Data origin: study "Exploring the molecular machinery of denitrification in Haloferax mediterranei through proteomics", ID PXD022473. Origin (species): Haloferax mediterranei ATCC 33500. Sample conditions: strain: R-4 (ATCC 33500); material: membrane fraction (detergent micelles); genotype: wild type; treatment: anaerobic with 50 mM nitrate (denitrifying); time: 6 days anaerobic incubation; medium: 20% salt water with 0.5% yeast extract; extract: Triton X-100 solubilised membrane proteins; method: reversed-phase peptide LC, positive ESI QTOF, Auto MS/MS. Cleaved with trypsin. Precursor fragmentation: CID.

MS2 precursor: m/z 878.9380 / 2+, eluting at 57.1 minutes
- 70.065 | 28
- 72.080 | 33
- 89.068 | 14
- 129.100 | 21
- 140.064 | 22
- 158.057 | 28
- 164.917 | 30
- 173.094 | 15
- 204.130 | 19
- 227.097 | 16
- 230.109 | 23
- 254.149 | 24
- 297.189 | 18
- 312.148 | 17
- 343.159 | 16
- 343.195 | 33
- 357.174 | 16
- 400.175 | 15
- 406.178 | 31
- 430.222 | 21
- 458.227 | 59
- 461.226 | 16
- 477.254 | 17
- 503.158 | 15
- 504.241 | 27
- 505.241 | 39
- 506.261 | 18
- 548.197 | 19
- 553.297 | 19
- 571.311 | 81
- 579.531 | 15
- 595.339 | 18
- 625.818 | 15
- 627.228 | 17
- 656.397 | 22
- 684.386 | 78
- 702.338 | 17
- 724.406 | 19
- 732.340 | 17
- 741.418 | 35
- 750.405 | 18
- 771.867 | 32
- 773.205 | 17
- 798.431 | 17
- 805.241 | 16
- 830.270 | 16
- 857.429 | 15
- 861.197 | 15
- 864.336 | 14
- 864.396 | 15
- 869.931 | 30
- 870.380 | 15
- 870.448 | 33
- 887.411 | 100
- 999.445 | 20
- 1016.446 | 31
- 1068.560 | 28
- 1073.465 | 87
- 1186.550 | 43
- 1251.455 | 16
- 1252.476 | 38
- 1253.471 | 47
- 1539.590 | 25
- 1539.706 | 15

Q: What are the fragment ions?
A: 70.065 immonium P | 72.080 immonium V | 129.100 y_1-H2O | 254.149 b_3-H2O | 343.159 internal VEN | 343.195 b_4 | 357.174 internal GADI | 458.227 b_5 | 461.226 y_4 | 553.297 b_6-H2O | 571.311 b_6 | 656.397 a_7 | 684.386 b_7 | 741.418 b_8 | 771.867 y_15++ | 869.931 prec-H2O++ | 870.380 y_8-NH3 | 870.448 b_9 | 887.411 y_8 | 1016.446 y_9 | 1073.465 y_10 | 1186.550 y_11 | 1539.706 b_15

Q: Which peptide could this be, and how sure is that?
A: ITGADIIGEPDDVENAK
ID confidence: confident

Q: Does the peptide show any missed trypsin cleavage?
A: None present.

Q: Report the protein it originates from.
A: Oxidoreductase (yccK, I3R365), residues 28 to 44.